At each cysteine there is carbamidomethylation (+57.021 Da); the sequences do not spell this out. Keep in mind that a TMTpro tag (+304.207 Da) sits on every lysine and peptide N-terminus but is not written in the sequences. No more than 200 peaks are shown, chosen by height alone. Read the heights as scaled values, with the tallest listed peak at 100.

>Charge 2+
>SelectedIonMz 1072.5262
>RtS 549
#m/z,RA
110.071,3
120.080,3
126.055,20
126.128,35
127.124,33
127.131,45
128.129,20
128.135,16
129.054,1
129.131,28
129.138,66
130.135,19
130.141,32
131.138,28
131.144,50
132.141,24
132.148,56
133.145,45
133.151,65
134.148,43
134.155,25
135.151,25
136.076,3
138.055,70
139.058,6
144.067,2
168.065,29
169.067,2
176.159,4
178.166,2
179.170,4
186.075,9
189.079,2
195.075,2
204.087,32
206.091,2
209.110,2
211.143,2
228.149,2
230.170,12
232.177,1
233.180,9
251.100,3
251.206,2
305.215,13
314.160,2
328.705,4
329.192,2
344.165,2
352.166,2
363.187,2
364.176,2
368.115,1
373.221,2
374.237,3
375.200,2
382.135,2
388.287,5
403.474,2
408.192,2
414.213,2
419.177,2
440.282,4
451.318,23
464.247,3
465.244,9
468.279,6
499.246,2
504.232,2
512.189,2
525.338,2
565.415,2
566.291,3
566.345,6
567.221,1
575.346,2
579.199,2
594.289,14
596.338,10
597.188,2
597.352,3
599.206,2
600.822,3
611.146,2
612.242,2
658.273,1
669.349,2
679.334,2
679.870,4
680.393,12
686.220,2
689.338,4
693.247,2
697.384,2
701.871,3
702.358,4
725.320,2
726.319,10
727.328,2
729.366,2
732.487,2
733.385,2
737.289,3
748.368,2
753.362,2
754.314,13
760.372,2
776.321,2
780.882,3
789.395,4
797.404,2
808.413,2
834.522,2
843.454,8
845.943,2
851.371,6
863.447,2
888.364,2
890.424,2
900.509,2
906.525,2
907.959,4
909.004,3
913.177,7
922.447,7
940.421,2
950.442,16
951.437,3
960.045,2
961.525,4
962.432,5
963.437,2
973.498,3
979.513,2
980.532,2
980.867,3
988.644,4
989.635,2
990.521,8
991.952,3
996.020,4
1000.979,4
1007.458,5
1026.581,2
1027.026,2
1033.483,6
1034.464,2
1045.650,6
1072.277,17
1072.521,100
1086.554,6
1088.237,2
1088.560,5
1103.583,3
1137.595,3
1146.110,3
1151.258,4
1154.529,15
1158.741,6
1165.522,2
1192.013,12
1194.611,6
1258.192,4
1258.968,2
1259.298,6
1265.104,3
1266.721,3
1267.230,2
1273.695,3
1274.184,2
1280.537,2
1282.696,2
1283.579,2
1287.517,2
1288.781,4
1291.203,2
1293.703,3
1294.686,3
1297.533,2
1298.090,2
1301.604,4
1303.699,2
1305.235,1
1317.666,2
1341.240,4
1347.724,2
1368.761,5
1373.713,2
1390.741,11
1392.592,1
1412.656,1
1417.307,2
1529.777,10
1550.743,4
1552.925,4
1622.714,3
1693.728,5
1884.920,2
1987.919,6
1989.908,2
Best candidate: CECPVGFFYNDK - 99%
Mods: only the fixed ones
Elemental formula: C84[13C]14H144N18[15N]4O27S2
Monoisotopic mass: 2143.0364 Da
Intensity explained: 62%
Bonds covered: 11 of 11
From protein: Fibrillin-1 (FBN1, P35555)
Location: 1791-1802
Measured neutral mass: 2143.038 Da
Fragment annotation: immonium F = 120.080, tag reporter = 126.128, tag reporter = 127.124, tag reporter = 127.131, tag reporter = 128.129, tag reporter = 128.135, tag reporter = 129.131, tag reporter = 129.138, tag reporter = 130.135, tag reporter = 130.141, tag reporter = 131.138, tag reporter = 131.144, tag reporter = 132.141, tag reporter = 132.148, tag reporter = 133.145, tag reporter = 133.151, tag reporter = 134.148, tag reporter = 134.155, tag reporter = 135.151, immonium Y = 136.076, tag ion = 305.215, internal-GFF = 352.166, y1 = 451.318, b1 = 465.244, a2 = 566.291, y2 = 566.345, b2 = 594.289, y3 = 680.393, a3 = 726.319, a3 M+1 = 727.328, b3 = 754.314, y4 = 843.454, b4 = 851.371, a5 = 922.447, b5 = 950.442, y5-17 = 973.498, y5 = 990.521, b6 = 1007.458, parent^2 = 1072.521, y6 = 1137.595, b7 = 1154.529, y7 = 1194.611, b8-18 = 1283.579, y8 = 1293.703, b8 = 1301.604, y9-17 = 1373.713, y9 = 1390.741, y10 = 1550.743, b11 = 1693.728

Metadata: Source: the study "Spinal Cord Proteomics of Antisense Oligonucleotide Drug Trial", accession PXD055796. Sample from Homo sapiens. Experimental condition: run type: fraction series; material: spinal cord tissue; extract: high-pH reversed-phase peptide fraction; fraction: 87. Protein digestion was performed with trypsin. Fragmentation was carried out by HCD, with Orbitrap Astral as the instrument.